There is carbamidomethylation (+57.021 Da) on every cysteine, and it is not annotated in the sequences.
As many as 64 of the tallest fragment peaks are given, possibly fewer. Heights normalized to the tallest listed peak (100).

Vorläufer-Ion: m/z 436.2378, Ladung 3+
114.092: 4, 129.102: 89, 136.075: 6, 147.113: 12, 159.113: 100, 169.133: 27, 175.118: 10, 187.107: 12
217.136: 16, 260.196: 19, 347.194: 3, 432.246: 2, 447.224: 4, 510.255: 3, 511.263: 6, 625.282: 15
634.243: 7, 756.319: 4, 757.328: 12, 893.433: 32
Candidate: SVVKPNSYGDIK
Posterior probability: 99%
Formula: C58H95N15O19 | Monoisotopic mass: 1305.6929 Da | Share of listed intensity explained: 75% | Observed mass: 1305.692 Da
Assignments:
114.092: 4 (?), 129.102: 89 (y1-H2O), 136.075: 6 (immonium Y), 147.113: 12 (y1), 159.113: 100 (a2), 169.133: 27 (?), 175.118: 10 (?), 187.107: 12 (b2)
217.136: 16 (?), 260.196: 19 (y2), 347.194: 3 (?), 432.246: 2 (y4), 447.224: 4 (y8++), 510.255: 3 (?), 511.263: 6 (y9++), 625.282: 15 (?)
634.243: 7 (int(PNSYGD)), 756.319: 4 (?), 757.328: 12 (?), 893.433: 32 (y8)

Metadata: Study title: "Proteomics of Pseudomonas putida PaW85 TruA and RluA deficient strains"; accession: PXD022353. The sample under study is from Pseudomonas putida KT2440. Sample conditions: strain: PaW85 (KT2440 isogenic); material: whole cells; genotype: rluA deletion; medium: M9 glucose + casamino acids; time: mid-log phase. Protease for the digest: trypsin. Instrument for these spectra: LTQ Orbitrap XL.